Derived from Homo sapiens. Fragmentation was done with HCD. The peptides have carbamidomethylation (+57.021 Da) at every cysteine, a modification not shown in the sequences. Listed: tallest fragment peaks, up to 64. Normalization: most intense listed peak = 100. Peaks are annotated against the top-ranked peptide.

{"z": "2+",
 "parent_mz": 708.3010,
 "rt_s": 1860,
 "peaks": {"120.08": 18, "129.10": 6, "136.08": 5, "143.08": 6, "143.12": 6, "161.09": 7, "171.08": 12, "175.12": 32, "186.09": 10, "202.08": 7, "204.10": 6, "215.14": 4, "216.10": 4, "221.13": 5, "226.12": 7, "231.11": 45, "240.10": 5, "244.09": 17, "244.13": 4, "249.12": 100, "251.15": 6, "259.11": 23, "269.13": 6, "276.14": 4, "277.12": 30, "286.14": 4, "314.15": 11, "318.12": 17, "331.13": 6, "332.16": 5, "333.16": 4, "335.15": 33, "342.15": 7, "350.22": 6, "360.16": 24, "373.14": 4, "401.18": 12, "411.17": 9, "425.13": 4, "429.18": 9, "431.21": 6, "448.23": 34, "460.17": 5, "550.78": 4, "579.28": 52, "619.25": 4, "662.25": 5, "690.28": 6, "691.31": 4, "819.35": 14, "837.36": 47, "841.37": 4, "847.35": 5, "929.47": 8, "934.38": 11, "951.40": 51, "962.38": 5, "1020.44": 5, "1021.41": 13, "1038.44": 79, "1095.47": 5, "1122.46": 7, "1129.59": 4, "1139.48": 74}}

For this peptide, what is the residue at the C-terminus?
R (arginine).

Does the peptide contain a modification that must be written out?
No reportable modification.

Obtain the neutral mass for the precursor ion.
The neutral mass is 1414.587 Da, from (m/z − 1.00728) × 2.

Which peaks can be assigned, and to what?
120.08 -> imm(F); 175.12 -> y1; 202.08 -> SN internal; 216.10 -> NE-CO internal; 244.09 -> NE internal; 249.12 -> a2; 259.11 -> b2-H2O; 277.12 -> b2; 318.12 -> y2-NH3; 331.13 -> SNE internal; 335.15 -> y2; 360.16 -> b3-H2O; 373.14 -> NEE internal; 431.21 -> y3-NH3; 448.23 -> y3; 460.17 -> SNEE internal; 579.28 -> y4; 690.28 -> b6-H2O; 819.35 -> y6-H2O; 837.36 -> y6; 934.38 -> y7-NH3; 951.40 -> y7; 1021.41 -> y8-NH3; 1038.44 -> y8; 1122.46 -> y9-NH3; 1139.48 -> y9

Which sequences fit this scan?
EFTSNEEMLCR
Assignment confidence: firm

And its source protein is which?
PML-RARA-regulated adapter molecule 1 (PRAM1, Q96QH2), residues 620 to 630.

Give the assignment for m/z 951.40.
The m/z 951.40 peak is y7, meaning the last 7 residues (NEEMLCR), charge 1+.